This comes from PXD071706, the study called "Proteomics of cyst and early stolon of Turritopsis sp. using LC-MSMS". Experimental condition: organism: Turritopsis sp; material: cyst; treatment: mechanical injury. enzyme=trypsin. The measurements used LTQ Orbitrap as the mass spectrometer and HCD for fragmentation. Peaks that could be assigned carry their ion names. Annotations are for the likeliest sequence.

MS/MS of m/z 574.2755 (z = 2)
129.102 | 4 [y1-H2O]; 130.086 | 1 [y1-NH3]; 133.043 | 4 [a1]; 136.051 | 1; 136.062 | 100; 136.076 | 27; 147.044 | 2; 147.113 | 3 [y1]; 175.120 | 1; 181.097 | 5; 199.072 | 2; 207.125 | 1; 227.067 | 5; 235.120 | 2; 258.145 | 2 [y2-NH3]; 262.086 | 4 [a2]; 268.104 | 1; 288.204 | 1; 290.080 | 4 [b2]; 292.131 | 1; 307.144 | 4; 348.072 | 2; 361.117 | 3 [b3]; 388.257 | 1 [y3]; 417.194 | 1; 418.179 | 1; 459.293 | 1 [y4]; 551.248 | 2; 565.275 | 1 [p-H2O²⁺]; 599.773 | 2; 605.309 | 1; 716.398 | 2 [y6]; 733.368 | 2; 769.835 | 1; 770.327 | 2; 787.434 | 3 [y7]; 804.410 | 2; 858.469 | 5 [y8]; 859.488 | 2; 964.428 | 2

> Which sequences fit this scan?
C[+57.0215]EAAEQALQK
Match confidence: very high